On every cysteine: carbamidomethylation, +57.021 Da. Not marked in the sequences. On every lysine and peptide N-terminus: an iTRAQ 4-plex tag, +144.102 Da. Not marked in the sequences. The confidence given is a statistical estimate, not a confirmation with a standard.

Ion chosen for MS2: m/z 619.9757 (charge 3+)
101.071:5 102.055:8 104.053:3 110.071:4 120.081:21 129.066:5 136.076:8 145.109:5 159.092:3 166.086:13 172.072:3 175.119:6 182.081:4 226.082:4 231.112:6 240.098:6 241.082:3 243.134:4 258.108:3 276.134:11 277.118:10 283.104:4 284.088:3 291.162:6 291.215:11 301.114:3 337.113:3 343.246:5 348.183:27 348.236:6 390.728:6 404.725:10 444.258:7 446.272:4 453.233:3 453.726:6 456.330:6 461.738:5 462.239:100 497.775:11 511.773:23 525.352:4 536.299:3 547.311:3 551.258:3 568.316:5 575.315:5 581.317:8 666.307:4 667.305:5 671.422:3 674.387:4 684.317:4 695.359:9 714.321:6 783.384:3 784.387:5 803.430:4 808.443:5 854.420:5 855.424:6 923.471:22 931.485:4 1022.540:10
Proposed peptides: {"LGEHNIDVLEGNEQF": "very high, 99%"}
Theoretical neutral mass: 1856.9026 Da; Backbone bonds with an ion: 8 of 14; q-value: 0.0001; From protein: Trypsin (P00761); Species: Sus scrofa; Measured neutral mass: 1856.905 Da; Termini: one end was not made by the enzyme; Stretches of unproven order: L1-E3, E10-Q14
Matched peaks:
ion	m/z
immonium Q	101.071
immonium E	102.055
immonium H	110.071
immonium F	120.081
cleaved tag	145.109
y_1	166.086
int GN	172.072
int EQ-H2O	240.098
int LE	243.134
int EQ	258.108
y_2-H2O	276.134
y_2-NH3	277.118
int EGN-H2O	283.104
b_4(2+)	291.162
int EGN	301.114
b_5(2+)	348.183
b_6(2+)	404.725
b_3	444.258
b_7-H2O(2+)	453.233
b_7-NH3(2+)	453.726
b_7(2+)	462.239
b_8(2+)	511.773
b_9(2+)	568.316
b_4	581.317
b_5	695.359
b_6	808.443
b_7	923.471
b_8	1022.540

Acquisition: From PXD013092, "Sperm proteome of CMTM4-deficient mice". Material from Mus musculus was analysed. Proteolysis was carried out with trypsin. Instrument of acquisition: Q Exactive.